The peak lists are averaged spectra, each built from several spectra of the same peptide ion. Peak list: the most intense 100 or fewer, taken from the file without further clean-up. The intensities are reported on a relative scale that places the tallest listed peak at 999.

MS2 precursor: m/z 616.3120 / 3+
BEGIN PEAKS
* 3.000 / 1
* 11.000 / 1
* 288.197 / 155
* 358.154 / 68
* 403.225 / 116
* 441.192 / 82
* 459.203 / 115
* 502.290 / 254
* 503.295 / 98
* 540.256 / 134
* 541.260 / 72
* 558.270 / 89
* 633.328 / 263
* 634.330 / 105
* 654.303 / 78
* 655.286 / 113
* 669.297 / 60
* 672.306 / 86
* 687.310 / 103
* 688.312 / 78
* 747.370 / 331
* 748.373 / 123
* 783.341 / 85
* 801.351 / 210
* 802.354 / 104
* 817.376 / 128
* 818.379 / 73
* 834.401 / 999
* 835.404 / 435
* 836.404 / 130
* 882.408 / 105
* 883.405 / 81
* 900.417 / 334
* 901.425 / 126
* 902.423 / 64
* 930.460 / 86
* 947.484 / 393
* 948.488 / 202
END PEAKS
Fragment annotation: 288.197 -> y2+ | 403.225 -> y3+ | 502.290 -> y4+ | 633.328 -> y5+ | 747.370 -> y6+ | 834.401 -> y7+ | 947.484 -> y8+ | 358.154 -> b3+ | 459.203 -> b4+ | 558.270 -> b5+ | 687.310 -> b6+ | 801.351 -> b7+ | 900.417 -> b8+ | 817.376 -> y7-NH3+ | 930.460 -> y8-NH3+ | 441.192 -> b4-H2O+ | 540.256 -> b5-H2O+ | 669.297 -> b6-H2O+ | 783.341 -> b7-H2O+ | 882.408 -> b8-H2O+ | 503.295 -> y4+ isotope | 541.260 -> b5-H2O+ isotope | 634.330 -> y5+ isotope | 688.312 -> b6+ isotope | 748.373 -> y6+ isotope | 802.354 -> b7+ isotope | 818.379 -> y7-NH3+ isotope | 835.404 -> y7+ isotope | 836.404 -> y7+ 2nd isotope | 883.405 -> b8-H2O+ isotope | 901.425 -> b8+ isotope | 902.423 -> b8+ 2nd isotope | 948.488 -> y8+ isotope
Proposed peptides: {"DLETVENVLSNMVDIR": "99%"}
Modified residues: none
Intensity explained: 95%
Order not fixed by the main ion series: D1-E3, I15-R16

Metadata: Species sampled: Zea mays. Precursors were fragmented using CID.